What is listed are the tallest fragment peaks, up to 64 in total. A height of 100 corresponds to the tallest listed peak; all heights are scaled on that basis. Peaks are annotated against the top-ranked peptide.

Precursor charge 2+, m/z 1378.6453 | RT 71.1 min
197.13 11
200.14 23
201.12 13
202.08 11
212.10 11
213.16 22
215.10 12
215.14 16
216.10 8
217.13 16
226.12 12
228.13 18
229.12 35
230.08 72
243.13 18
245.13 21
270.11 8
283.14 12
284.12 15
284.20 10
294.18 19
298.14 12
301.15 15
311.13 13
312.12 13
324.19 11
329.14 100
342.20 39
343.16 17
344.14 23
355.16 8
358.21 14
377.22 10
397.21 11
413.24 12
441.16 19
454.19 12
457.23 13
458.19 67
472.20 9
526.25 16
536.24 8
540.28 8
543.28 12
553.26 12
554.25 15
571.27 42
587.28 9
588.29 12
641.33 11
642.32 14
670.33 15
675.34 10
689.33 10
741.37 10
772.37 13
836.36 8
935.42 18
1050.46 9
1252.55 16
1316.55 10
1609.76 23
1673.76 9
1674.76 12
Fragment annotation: y2 (294.18); y4 (588.29); y5 (689.33); y6 (836.36); y10 (1316.55); y13 (1673.76); b2 (230.08); b3 (329.14); b4 (458.19); b5 (571.27); b6 (670.33); b7 (741.37); y8-CH4SO (1050.46); y10-CH4SO (1252.55); y13-CH4SO (1609.76); b3-H2O (311.13); b3-NH3 (312.12); b4-NH3 (441.16); b5-H2O (553.26); b5-NH3 (554.25); a2 (202.08); a3 (301.15); a5 (543.28); internal IT-H2O (197.13); internal IN-CO (200.14); internal VE-CO (201.12); internal LV (213.16); internal DV (215.10); internal IT (215.14); internal PF-CO (217.13); internal IN (228.13); internal VE (229.12); internal EL (243.13); internal PF (245.13); internal LVA (284.20); internal VEL-H2O (324.19); internal VEL (342.20); internal DVE (344.14); internal PFI (358.21); internal ELVA (413.24); internal DVEL (457.23); internal PFITTD (675.34); y13 M+1 (1674.76)
Interpretation: NDVELVAINDPFITTDYM[Oxidation]TYMFK
Confidence in the match: 99%
PTMs: oxidation on M18
Theoretical neutral mass: 2755.2761 Da
Neutral mass: 2755.276 Da
Residues whose order the peaks leave open: N1-D2, I8-D10, P11-I13, T14-Y17, Y20-M21, F22-K23

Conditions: Proteins were proteolysed with trypsin. Peptide fragmentation: HCD.